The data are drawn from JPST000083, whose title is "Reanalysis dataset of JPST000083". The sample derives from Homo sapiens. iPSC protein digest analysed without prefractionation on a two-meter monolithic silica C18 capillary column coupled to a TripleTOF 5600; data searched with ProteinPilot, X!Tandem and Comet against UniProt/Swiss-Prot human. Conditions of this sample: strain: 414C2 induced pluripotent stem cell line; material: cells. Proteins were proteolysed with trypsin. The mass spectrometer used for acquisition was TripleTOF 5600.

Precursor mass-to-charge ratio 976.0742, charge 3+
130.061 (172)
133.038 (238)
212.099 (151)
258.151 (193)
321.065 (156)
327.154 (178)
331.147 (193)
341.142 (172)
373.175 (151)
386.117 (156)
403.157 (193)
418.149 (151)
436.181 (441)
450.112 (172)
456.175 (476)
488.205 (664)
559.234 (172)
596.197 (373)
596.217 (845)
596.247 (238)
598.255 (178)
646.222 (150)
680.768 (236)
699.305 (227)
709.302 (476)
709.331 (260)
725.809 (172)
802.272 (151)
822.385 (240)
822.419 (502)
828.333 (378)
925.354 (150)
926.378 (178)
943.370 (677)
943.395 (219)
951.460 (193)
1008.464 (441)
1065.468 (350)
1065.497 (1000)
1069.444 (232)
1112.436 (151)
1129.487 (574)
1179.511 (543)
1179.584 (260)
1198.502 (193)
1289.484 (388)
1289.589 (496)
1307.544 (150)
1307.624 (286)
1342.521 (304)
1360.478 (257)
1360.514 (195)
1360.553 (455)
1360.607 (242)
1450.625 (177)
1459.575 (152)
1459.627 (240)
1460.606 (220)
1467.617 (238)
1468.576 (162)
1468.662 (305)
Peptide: KEDDPNEDWC[Carbamidomethyl]AVC[Carbamidomethyl]QNGGELLC[Carbamidomethyl]C[Carbamidomethyl]EK
Confidence in the match: 99%
Modified residues: carbamidomethylation on C10, carbamidomethylation on C13, carbamidomethylation on C21 and carbamidomethylation on C22; Mass error: +11.4 ppm; Explained intensity: 45%; Cleavages seen: 15 of 23; Source protein: Transcription intermediary factor 1-alpha (TRIM24, O15164); Protein positions: 820-843; Organism: Homo sapiens
Annotated peaks: 341.142 [b6-18^2]; 373.175 [b3]; 436.181 [y3]; 450.112 [C[Carbamidomethyl]C[Carbamidomethyl]E internal]; 456.175 [DPNE internal]; 488.205 [b4]; 596.217 [y4]; 680.768 [b11^2]; 699.305 [b6]; 709.302 [y5]; 822.385 [y6]; 828.333 [b7]; 925.354 [b8-18]; 943.370 [b8]; 1008.464 [y8]; 1065.468 [y9]; 1112.436 [b9-17]; 1179.511 [y10]; 1289.484 [b10]; 1342.521 [b11-18]; 1360.514 [b11]; 1459.575 [b12]; 1467.617 [y12]